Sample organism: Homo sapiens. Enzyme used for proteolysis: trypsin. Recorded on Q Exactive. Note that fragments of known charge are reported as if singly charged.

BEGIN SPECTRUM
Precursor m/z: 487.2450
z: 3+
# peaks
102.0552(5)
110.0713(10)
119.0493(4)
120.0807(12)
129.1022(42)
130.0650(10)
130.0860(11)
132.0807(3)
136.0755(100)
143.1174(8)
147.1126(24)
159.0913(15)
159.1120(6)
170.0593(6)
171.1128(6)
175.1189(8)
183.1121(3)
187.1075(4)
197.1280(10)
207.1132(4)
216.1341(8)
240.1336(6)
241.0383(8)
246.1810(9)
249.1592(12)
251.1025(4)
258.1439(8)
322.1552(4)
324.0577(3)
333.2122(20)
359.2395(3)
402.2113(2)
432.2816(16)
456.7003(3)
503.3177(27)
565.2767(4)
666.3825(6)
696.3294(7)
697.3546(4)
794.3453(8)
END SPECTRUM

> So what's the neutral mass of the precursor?
1458.713 Da = 3 × (m/z − 1.00728).

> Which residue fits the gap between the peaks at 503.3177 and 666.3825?
The spacing of 163.0648 matches tyrosine (Y), whose residue mass is 163.0633.

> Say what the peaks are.
m/z 147.1126: y1
m/z 246.1810: y2
m/z 333.2122: y3
m/z 432.2816: y4
m/z 503.3177: y5
m/z 666.3825: y6
m/z 216.1341: b2
m/z 402.2113: b3
m/z 565.2767: b4
m/z 794.3453: b6
m/z 129.1022: y1-18
m/z 130.0860: y1-17
m/z 143.1174: internal-AV-28
m/z 159.1120: internal-VS-28
m/z 171.1128: internal-AV
m/z 187.1075: internal-VS
m/z 240.1336: internal-AVS-18
m/z 258.1439: internal-AVS
m/z 136.0755: imm. Y
m/z 159.0913: imm. W

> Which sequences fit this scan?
{"SKWYNDYAVSVK": "secure"}

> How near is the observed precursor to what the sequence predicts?
Using the theoretical m/z of 487.2454, one obtains an error of -0.8 ppm.

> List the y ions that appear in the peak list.
y1, y2, y3, y4, y5 and y6.

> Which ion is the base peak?
Assignment for m/z 136.0755: imm. Y, i.e. the immonium ion of tyrosine.